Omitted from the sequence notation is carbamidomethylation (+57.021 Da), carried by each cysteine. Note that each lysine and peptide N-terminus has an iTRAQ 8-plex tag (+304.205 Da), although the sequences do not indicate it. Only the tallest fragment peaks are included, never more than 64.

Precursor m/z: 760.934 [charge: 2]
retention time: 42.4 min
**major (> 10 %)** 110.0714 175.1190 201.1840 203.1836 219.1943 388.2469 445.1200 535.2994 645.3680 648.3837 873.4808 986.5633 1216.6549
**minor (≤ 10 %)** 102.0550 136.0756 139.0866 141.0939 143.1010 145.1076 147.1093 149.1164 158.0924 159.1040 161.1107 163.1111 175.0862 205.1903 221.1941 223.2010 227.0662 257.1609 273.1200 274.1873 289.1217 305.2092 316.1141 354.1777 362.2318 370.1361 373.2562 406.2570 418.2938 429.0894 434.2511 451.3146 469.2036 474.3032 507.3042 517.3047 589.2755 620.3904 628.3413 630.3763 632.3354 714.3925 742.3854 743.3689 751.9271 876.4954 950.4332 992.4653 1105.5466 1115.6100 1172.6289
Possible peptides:
1. TELIDGNTVVR (99%)
Chemical formula: C58[13C]7H113N18[15N]O22 | Calculated mass: 1519.8513 Da | Matched intensity: 46% | Bonds covered: 8 of 10 | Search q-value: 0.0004 | Precursor neutral mass: 1519.853 Da
Peak annotations:
imm(E): 102.06
y1-NH3: 158.09
y1: 175.12
y2-NH3: 257.16
internal-GNT: 273.12
y2: 274.19
cleaved tag: 305.21
y3: 373.26
b1: 406.26
y4: 474.30
a2: 507.30
b2: 535.30
a3: 620.39
y6-NH3: 628.34
b3-H2O: 630.38
y6: 645.37
b3: 648.38
y7-H2O: 742.39
y7-NH3: 743.37
prec-H2O++: 751.93
y8: 873.48
b5: 876.50
y9: 986.56
y10: 1115.61

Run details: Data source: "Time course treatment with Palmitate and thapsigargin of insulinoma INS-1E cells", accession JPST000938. The sample originates from Rattus rattus. The sample: material: INS-1E insulinoma cells; strain: INS-1E. The enzyme used for digestion was trypsin. Mass spectrometer: LTQ Orbitrap Velos. Fragmentation method: HCD.